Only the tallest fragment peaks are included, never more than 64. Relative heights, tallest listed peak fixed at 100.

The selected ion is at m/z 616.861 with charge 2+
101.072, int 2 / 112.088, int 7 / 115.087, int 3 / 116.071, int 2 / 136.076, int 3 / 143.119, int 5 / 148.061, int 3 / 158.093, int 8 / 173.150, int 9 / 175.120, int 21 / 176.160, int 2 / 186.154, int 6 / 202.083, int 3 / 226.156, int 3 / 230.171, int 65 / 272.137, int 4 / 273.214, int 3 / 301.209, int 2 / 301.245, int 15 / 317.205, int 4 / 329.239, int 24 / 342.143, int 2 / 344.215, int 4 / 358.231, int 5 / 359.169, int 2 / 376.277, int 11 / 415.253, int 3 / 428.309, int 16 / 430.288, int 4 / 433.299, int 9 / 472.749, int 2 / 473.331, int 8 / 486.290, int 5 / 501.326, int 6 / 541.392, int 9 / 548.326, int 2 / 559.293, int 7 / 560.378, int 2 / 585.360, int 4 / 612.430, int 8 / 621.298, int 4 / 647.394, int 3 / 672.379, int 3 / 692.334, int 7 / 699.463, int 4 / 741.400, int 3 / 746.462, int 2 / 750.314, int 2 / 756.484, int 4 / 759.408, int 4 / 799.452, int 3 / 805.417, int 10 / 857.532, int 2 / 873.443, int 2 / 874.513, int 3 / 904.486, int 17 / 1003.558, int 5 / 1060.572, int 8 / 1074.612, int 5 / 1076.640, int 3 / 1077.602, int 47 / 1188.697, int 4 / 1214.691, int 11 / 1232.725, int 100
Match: [TMT6plex]-VVIASGTSNR - high
Mods: a TMT 6/10/11-plex tag on the N-terminus
Chemical formula: C49[13C]4H94N15[15N]O17
Theoretical neutral mass: 1231.7087 Da
Bond coverage: 8 of 9
Neutral mass: 1231.707 Da
Labelled peaks:
175.12 y1
621.30 y6
692.33 y7
805.42 y8
904.49 y9
329.24 b1
428.31 b2
541.39 b3
612.43 b4
699.46 b5
756.48 b6
857.53 b7
158.09 y1-17
272.14 y2-17
359.17 y3-17
301.25 a1
1232.73 precursor
112.09 imm. R-17
230.17 tag ion

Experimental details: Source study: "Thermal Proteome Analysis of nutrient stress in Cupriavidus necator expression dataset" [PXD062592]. The origin of the sample is Cupriavidus necator H16. The sample: strain: H16; material: cells. Digestion protease: trypsin. Measured on Q Exactive. Multiply charged fragments may be listed at their singly charged m/z, since the data were charge-deconvoluted.